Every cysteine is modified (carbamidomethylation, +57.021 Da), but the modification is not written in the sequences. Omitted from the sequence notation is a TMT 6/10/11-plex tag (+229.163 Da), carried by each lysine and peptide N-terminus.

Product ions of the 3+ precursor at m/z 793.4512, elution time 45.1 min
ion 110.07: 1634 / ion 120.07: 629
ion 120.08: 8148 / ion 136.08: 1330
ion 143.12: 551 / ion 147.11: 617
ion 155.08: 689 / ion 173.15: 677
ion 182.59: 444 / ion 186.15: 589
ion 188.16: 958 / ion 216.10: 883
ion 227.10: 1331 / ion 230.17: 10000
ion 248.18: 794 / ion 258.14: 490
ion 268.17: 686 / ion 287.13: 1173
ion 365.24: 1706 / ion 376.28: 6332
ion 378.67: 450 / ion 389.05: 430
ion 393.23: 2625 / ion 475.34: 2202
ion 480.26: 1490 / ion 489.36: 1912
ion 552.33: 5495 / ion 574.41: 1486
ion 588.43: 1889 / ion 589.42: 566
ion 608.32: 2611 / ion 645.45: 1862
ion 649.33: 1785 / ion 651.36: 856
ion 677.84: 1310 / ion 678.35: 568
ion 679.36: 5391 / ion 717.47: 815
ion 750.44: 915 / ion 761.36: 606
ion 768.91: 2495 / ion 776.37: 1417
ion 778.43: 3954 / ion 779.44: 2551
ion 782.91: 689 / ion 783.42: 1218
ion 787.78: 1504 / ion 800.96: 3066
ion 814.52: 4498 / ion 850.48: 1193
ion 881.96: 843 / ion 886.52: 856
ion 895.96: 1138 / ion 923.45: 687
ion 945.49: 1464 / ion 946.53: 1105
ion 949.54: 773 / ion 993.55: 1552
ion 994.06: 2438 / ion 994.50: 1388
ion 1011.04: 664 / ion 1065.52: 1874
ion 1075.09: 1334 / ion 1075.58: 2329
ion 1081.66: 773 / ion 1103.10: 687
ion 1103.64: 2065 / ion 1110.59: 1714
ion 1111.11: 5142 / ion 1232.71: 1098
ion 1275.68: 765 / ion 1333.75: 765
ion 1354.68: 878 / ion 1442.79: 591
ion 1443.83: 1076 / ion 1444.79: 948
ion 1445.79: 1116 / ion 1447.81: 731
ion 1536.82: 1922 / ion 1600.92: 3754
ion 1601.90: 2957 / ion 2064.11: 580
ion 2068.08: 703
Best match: YSQAVPAVTEGPIPEVLK with a sodium ion in place of a proton (+21.982 Da) (unlocalised)
Chance of being right: 0.90
Could also be: none
Protein: Cathepsin D (CTSD, P07339)
Location: 55-72
Organism: Homo sapiens
Observed mass: 2377.332 Da
Fragment ions: 136.08 = immonium Y; 230.17 = intact tag; 268.17 = internal-AVP; 287.13 = internal-SQA; 365.24 = a1; 376.28 = y1; 393.23 = b1; 480.26 = b2; 489.36 = y2; 588.43 = y3; 608.32 = b3; 651.36 = a4; 679.36 = b4; 717.47 = y4; 750.44 = a5; 778.43 = b5; 787.78 = precursor-NH3^3+; 800.96 = y13^2+; 814.52 = y5; 850.48 = y14^2+; 946.53 = b7; 993.55 = y17^2+; 1081.66 = y8; 1232.71 = y9; 1333.75 = y10; 1354.68 = b11; 1600.92 = y13

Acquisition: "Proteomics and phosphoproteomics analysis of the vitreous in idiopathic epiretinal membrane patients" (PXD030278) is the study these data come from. The sample was prepared from Homo sapiens. Sample conditions: material: vitreous humor. Digest: trypsin. The instrument in this experiment was Orbitrap Exploris 480; ions were fragmented by HCD.